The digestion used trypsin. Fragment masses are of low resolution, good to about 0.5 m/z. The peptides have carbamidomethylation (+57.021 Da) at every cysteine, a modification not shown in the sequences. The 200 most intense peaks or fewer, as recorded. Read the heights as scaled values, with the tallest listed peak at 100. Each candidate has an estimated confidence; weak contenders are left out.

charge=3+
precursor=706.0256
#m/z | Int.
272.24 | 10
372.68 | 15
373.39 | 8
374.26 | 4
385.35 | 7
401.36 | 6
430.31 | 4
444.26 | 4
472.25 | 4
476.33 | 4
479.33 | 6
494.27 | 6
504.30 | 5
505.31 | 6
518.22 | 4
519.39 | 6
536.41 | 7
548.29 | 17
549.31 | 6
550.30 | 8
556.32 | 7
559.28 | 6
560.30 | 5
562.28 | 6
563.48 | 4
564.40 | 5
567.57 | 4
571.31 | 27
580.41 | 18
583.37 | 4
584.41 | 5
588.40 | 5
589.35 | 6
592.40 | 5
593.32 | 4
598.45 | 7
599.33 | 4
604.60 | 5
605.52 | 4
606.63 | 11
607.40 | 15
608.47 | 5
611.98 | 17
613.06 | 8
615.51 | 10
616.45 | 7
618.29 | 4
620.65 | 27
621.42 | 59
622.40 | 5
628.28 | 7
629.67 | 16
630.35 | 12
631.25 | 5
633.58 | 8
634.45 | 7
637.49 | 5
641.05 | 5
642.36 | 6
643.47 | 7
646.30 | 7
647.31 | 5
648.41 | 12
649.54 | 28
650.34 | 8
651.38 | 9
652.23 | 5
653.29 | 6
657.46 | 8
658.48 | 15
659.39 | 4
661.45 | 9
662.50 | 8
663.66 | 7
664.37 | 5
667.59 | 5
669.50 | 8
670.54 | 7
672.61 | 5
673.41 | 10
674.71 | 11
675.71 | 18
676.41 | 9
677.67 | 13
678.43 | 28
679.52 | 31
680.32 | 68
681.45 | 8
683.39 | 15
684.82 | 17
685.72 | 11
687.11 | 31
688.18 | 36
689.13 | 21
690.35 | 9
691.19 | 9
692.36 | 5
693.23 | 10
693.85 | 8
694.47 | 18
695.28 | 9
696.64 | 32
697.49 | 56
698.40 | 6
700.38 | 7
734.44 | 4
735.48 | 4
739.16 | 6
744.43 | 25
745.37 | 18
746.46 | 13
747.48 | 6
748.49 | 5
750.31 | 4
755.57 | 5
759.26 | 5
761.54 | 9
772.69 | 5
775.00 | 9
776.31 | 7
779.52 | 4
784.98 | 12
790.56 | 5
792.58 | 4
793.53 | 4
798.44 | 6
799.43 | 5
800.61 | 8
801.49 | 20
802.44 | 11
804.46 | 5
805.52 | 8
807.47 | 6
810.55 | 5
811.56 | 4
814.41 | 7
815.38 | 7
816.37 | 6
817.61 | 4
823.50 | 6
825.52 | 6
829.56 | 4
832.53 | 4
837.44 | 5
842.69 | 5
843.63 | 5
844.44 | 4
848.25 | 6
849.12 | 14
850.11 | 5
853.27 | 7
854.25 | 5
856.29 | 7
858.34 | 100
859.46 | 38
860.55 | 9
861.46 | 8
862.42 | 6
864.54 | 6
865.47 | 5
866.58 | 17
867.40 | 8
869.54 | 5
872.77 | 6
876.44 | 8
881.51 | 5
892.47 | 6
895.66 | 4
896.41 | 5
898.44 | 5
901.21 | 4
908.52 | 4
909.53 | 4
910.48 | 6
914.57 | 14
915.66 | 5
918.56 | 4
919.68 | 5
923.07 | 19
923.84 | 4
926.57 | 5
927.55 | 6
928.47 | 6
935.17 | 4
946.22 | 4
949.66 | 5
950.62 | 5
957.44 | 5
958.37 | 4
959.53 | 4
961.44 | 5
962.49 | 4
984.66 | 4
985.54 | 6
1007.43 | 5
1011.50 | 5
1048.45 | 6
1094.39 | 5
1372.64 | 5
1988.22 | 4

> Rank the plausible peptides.
1. TIIHFECGNSVGGPVYIPR - near certain, 99%

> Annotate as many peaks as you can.
272.24 y2; 372.68 y6^2; 385.35 y3; 548.29 y4; 549.31 y4 M+1; 629.67 b11^2; 649.54 b12-H2O^2; 658.48 b12^2; 679.52 y13-H2O^2; 687.11 b13^2; 688.18 y13^2; 744.43 y6; 784.98 b15^2; 801.49 y7; 802.44 y7 M+1; 858.34 y8; 859.46 y8 M+1; 866.58 b16^2; 923.07 b17^2; 957.44 y9; 1372.64 b13

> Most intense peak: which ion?
The ion at m/z 858.34 is y8, corresponding to the last 8 residues (GGPVYIPR), charge 1+.

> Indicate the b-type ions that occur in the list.
b11, b12, b13, b15, b16 and b17.

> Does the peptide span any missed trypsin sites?
The peptide contains none.

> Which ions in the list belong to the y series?
y2, y3, y4, y6, y7, y8, y9 and y13.